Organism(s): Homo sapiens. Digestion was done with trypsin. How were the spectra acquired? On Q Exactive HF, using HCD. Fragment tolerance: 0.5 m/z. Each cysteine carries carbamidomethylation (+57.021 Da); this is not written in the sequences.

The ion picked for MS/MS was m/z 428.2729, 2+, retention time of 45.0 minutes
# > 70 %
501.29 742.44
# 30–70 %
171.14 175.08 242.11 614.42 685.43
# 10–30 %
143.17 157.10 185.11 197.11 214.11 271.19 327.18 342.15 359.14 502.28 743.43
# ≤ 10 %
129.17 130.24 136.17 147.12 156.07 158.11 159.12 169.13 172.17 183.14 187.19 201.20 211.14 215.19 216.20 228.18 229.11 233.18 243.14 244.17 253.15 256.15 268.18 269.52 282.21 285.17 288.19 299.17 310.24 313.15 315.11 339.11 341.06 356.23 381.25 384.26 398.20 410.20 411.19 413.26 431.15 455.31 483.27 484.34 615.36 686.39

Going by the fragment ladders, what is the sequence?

Precursor at m/z 428.2729 and 2+, hence neutral mass 854.531 Da.

The y series goes from the C-terminus, and its starting value is water plus a proton (19.018):
y1 175.08: +156.06 = R
y2 288.19: +113.11 = L/I
y3 359.14: +70.95 = A
y5 501.29: +142.15 = possibly A + A
y6 614.42: +113.13 = L/I
y7 685.43: +71.01 = A
y8 742.44: +57.01 = G
Gap between the last y ion and the whole peptide (MH+): 113.10 = L/I

The b series is read from the N-terminus and starts from a proton (1.007):
b2 171.14: +170.13 = a gap (could be A + V, or G + L/I, in either order)
b3 242.11: +70.97 = A

Putting the steps together: LGAL<gap 142.15>ALR. This is not a full sequence. Any L could be I.

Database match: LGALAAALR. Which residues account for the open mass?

Gap 142.15 -> AA (142.074)
The whole peptide comes to 854.534 Da, against 854.531 measured.

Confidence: 99%
Assignments:
143.17 a2
157.10 y1-H2O
171.14 b2
175.08 y1
214.11 a3
242.11 b3
271.19 y2-NH3
288.19 y2
327.18 a4
342.15 y3-NH3
359.14 y3
413.26 y4-NH3
501.29 y5
502.28 y5 M+1
614.42 y6
615.36 y6 M+1
685.43 y7
686.39 y7 M+1
742.44 y8
743.43 y8 M+1